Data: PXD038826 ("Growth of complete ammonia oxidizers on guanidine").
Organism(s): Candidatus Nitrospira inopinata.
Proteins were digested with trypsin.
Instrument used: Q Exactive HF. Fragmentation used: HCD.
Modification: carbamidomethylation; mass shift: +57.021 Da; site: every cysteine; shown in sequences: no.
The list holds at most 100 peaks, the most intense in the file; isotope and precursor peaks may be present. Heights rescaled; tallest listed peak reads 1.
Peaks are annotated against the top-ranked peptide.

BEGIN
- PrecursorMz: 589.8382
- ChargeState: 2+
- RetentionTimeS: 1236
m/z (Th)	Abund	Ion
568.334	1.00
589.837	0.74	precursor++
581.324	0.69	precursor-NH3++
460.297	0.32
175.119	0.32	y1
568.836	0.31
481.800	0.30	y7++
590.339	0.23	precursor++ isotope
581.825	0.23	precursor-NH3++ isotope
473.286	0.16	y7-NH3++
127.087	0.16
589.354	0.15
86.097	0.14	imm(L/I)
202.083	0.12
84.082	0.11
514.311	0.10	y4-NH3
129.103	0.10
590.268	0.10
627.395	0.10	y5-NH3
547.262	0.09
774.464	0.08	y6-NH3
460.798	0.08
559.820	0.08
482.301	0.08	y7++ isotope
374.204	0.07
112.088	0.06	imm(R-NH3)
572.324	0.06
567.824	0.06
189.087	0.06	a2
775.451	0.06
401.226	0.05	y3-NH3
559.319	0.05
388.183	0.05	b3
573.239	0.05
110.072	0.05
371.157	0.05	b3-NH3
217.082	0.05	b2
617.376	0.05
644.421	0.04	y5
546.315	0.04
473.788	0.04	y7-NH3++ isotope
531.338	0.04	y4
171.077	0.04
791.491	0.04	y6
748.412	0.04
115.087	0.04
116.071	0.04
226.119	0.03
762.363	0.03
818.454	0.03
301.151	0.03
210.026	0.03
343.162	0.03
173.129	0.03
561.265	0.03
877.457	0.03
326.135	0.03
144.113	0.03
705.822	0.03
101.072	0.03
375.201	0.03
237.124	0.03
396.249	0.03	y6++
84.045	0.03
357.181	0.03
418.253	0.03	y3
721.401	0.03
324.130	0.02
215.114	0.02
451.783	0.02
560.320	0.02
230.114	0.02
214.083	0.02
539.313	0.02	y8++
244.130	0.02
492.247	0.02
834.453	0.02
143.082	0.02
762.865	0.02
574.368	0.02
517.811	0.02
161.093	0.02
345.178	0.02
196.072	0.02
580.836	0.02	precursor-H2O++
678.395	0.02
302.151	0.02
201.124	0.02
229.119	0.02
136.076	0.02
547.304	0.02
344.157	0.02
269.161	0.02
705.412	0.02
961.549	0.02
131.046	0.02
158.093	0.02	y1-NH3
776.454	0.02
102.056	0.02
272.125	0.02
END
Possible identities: {"TDK(carb)FIISRR": "85%", "(carb)-TDKFIISRR": "5%"}
Mass error: +4.3 ppm
Explained intensity: 46%
Backbone bonds with an ion: 7 of 8
Source protein: Large ribosomal subunit protein uL2 (rplB, A0A0S4KQJ1)
Position in protein: 265-273
Taxon: Candidatus Nitrospira
Measured neutral mass: 1177.662 Da
Order not shown by the fragments: S7-R8